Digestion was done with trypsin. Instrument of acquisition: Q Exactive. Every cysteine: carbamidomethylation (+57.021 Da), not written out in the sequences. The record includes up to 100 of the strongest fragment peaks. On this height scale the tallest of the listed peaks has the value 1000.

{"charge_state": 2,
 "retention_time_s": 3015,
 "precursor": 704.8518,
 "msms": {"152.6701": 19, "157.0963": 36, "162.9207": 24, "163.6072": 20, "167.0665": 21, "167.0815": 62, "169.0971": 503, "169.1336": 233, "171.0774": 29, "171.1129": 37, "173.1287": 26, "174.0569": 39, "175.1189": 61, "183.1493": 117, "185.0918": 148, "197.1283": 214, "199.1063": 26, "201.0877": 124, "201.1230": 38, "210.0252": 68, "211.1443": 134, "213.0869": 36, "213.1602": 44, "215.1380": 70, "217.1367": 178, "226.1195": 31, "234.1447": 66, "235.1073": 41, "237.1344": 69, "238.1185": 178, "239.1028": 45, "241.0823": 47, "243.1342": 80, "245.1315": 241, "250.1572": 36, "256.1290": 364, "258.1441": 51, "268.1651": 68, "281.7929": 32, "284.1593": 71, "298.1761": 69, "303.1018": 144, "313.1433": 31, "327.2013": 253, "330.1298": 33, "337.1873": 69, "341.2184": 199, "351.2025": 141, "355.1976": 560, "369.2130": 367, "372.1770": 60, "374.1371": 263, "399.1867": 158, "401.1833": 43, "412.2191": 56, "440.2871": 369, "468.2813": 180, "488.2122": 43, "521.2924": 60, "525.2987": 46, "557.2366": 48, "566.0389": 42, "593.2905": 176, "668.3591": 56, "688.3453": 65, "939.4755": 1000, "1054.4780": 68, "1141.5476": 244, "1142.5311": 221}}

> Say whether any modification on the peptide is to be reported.
None to report.

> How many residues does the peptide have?
It has 14 residues.

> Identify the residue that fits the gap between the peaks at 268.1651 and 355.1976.
Spacing 87.0325 -> serine (S), residue mass 87.0320.

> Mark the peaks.
234.1447 (y2), 521.2924 (y5), 668.3591 (y6), 939.4755 (y9), 169.0971 (b2), 268.1651 (b3), 355.1976 (b4), 250.1572 (b3-H2O), 337.1873 (b4-H2O), 327.2013 (a4), 284.1593 (int(PVS)), 399.1867 (int(PVSD))

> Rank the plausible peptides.
APVSDPSSFSSLSK
Est. probability: 0.99

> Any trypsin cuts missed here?
None present.

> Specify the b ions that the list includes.
b2, b3 and b4.

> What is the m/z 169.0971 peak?
m/z 169.0971 is identified as b2, representing the first 2 residues (AP), charge 1+.

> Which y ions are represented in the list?
y2, y5, y6 and y9.